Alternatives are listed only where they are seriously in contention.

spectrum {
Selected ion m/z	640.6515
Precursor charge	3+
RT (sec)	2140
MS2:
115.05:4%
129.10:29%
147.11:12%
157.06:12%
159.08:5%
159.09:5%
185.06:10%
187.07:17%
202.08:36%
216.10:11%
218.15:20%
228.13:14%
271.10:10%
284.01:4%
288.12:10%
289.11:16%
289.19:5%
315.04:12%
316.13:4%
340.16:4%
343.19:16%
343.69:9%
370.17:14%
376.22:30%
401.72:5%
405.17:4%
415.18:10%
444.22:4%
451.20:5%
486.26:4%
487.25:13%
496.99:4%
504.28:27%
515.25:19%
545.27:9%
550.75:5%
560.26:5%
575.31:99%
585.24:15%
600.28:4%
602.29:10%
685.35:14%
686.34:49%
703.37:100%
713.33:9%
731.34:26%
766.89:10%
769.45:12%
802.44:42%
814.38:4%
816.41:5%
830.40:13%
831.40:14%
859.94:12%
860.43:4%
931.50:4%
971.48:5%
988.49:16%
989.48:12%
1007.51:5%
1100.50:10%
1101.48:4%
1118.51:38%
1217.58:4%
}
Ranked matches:
* [+43.0058]-TKSRWETGEVQAQSAAK (0.90)
Mods: carbamylation on the N-terminus
Matched intensity: 67%
Protein: Lymphocyte-specific protein 1 (LSP1, P33241)
Location: 263-279
Species: Homo sapiens
Precursor neutral mass: 1918.933 Da
Ions assigned: 129.10 = y1-H2O; 147.11 = y1; 159.08 = int(TG); 159.09 = immonium W; 187.07 = int(GE); 216.10 = int(QS); 218.15 = y2; 228.13 = int(VQ); 288.12 = int(ETG); 289.19 = y3; 316.13 = int(WE); 343.19 = y7-H2O 2+; 376.22 = y4; 401.72 = y8 2+; 486.26 = y5-H2O; 487.25 = y5-NH3; 504.28 = y5; 550.75 = b9-H2O 2+; 575.31 = y6; 685.35 = b5-NH3; 686.34 = y7-NH3; 703.37 = y7; 802.44 = y8; 814.38 = b6-NH3; 831.40 = b6; 971.48 = b8-H2O; 988.49 = y10; 989.48 = b8; 1100.50 = b9-H2O; 1101.48 = b9-NH3; 1118.51 = b9; 1217.58 = b10

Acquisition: The sample was taken from Homo sapiens. The spectra were recorded with HCD fragmentation.